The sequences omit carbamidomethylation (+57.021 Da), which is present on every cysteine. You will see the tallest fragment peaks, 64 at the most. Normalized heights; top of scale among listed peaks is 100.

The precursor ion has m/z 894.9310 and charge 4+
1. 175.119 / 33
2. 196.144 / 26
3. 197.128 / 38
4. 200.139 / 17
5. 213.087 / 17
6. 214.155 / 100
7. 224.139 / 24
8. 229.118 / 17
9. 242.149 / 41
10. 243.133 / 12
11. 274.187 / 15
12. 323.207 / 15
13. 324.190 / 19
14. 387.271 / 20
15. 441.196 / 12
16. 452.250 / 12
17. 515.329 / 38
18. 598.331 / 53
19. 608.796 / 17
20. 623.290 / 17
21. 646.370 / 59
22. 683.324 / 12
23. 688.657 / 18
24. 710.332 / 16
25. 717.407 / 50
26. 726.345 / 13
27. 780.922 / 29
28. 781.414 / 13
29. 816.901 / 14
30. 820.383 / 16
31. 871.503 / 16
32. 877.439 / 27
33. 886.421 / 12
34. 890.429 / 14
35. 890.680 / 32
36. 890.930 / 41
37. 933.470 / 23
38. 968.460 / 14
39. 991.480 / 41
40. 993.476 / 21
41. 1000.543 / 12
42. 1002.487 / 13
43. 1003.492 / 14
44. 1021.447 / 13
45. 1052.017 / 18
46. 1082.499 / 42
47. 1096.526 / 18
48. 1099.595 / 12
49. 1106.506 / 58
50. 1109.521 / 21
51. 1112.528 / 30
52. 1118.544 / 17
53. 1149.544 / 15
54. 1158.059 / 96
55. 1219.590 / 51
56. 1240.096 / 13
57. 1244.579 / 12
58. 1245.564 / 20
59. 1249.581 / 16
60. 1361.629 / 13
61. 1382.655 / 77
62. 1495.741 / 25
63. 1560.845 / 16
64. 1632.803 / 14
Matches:
* QIVEEEKENYPDVELEHLYIDNCAMQLVR (high)
Formula: C155H242N40O53S2 | Precursor error: +1.0 ppm | Bond coverage: 18 of 28 | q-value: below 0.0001 | Protein: 3-isopropylmalate dehydrogenase (leuB, O66607) | Protein's organism: Aquifex aeolicus | Observed mass: 3575.695 Da | Stretches of unproven order: Q1-I2, V3-E5, E6-Y10, P11-D12, E14-E16
Matched peaks: y1 = 175.119, y2 = 274.187, y3 = 387.271, y4 = 515.329, y5 = 646.370, y6 = 717.407, y7 = 877.439, y8 = 991.480, y9 = 1106.506, y10 = 1219.590, y11 = 1382.655, y12 = 1495.741, y13 = 1632.803, y13++ = 816.901, y16++ = 1002.487, y17++ = 1052.017, y19++ = 1158.059, y24+++ = 993.476, y27+++ = 1112.528, b2 = 242.149, y19-NH3++ = 1149.544, b2-H2O = 224.139, b3-H2O = 323.207, b3-NH3 = 324.190, b4-H2O = 452.250, b6-H2O = 710.332, b8-NH3 = 968.460, b9-NH3 = 1082.499, b10-H2O = 1244.579, b10-NH3 = 1245.564, b10-NH3++ = 623.290, a2 = 214.155, precursor-H2O++++ = 890.429, precursor-NH3++++ = 890.680, PD internal = 213.087, VE internal = 229.118, EL internal = 243.133, PDVE internal = 441.196, PDVELE internal = 683.324, precursor-NH3++++ isotope = 890.930

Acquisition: Sample: Aquifex aeolicus. Recorded for this sample: strain: VF5; material: cells; medium: SME mineral medium with thiosulfate under H2/CO2; time: late exponential phase; extract: total protein extract (5% SDS), S-Trap digestion. Proteolysis was carried out with trypsin. Run on Q Exactive, fragmented with HCD.